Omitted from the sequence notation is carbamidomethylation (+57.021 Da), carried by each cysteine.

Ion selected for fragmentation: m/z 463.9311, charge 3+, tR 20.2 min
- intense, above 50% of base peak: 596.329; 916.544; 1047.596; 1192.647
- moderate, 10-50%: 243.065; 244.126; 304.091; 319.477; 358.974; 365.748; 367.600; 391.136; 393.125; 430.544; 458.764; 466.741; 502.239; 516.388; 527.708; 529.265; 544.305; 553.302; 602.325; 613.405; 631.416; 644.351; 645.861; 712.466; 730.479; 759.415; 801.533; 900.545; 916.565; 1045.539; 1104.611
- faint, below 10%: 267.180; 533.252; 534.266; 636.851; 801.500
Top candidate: VVSGMDAVDKIKK (high, 99%)
Precursor mass error: +1.2 ppm
Matched intensity: 50%
Cleavages seen: 9 of 12
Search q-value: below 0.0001
From protein: Probable peptidyl-prolyl cis-trans isomerase (ppi, Q57D43)
Order taken from the database: K10-K13
Ion assignments:
y6++: 365.748
y4: 516.388
y10-NH3++: 544.305
y11++: 596.329
y5-H2O: 613.405
y5: 631.416
y12-H2O++: 636.851
y12++: 645.861
y6-H2O: 712.466
y6: 730.479
y7: 801.533
y8: 916.544
y9: 1047.596
y10: 1104.611

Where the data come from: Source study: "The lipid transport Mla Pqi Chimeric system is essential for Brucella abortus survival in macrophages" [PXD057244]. The sample was obtained from Brucella abortus. Conditions of this sample: material: cell lysate; extract: Strep-tag affinity pull-down of MpcA (MagStrep XT beads). Digest: trypsin. Measured on timsTOF Pro.